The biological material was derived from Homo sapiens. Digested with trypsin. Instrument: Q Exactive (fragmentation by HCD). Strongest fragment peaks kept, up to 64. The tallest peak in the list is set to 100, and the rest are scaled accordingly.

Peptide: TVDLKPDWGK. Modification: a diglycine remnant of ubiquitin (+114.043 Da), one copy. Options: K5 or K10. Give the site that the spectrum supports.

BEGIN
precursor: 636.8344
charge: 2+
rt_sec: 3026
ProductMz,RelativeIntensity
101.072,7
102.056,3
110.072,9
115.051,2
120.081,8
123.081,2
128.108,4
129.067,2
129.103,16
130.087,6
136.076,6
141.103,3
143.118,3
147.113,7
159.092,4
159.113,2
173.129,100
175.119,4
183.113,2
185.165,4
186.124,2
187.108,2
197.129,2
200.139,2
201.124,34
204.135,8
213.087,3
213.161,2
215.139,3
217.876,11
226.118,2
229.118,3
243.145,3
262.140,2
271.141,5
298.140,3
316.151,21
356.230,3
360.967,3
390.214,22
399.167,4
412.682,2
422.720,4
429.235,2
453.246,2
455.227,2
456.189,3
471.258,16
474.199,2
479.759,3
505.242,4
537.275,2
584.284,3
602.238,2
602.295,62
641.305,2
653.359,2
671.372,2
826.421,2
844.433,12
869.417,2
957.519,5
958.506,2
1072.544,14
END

The evidence from y2 at 204.135, y3 at 390.214 and y5 at 602.295 fits K5 and not K10. The modification is on K5: TVDLK(gg)PDWGK.

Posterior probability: 99%
Labelled peaks: 129.103 -> y1-H2O, 130.087 -> y1-NH3, 147.113 -> y1, 159.092 -> immonium W, 173.129 -> a2, 183.113 -> b2-H2O, 186.124 -> y2-H2O, 187.108 -> y2-NH3, 201.124 -> b2, 204.135 -> y2, 213.087 -> internal PD, 229.118 -> internal DL, 298.140 -> b3-H2O, 316.151 -> b3, 356.230 -> internal LK(gg), 390.214 -> y3, 399.167 -> internal PDW, 422.720 -> y6²⁺, 429.235 -> b4, 455.227 -> internal K(gg)PD, 456.189 -> internal PDWG, 471.258 -> internal DLK(gg), 505.242 -> y4, 584.284 -> y5-H2O, 602.295 -> y5, 641.305 -> internal K(gg)PDW, 653.359 -> b5-H2O, 671.372 -> b5, 826.421 -> y6-H2O, 844.433 -> y6, 957.519 -> y7, 1072.544 -> y8